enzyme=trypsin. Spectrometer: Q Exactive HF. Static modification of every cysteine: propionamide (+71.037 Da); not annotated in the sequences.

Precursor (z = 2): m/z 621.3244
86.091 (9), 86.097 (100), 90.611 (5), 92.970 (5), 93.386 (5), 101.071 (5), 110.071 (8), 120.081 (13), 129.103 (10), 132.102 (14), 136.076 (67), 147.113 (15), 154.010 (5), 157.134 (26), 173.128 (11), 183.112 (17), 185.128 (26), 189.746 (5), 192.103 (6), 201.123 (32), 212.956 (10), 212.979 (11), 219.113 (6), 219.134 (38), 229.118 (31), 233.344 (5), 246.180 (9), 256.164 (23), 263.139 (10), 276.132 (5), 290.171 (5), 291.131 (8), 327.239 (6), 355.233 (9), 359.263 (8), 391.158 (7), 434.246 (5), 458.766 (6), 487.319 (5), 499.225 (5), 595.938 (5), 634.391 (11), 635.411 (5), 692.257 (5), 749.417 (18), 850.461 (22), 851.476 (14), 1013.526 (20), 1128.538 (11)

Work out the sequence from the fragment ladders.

The neutral mass of the precursor (m/z 621.3244, 2+) is 1240.634 Da.

Stepping through the y ions from the C-terminus, beginning from water plus a proton (19.018):
y1 147.113: +128.095 = K
y2 246.180: +99.067 = V
y3 359.263: +113.083 = L/I
y4 487.319: +128.056 = Q
y5 634.391: +147.072 = F
y6 749.417: +115.026 = D
y7 850.461: +101.044 = T
y8 1013.526: +163.065 = Y
y9 1128.538: +115.012 = D
Step from the last y ion to MH+: 113.10 = L/I

The match is the peptide LDYTDFQIVK. Its calculated mass is 1240.634 Da. The steps do not tell L from I, so the letters chosen there are not shown by the ladders.

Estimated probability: 99%
Interpreted peaks: 86.097 (immonium L/I), 136.076 (immonium Y), 201.123 (a2), 229.118 (b2), 850.461 (y7), 1013.526 (y8), 749.417 (y6), 147.113 (y1), 120.081 (immonium F), 1128.538 (y9), 634.391 (y5), 129.103 (y1-H2O), 246.180 (y2), 359.263 (y3), 391.158 (int DFQ), 487.319 (y4), 276.132 (int FQ), 101.071 (immonium Q)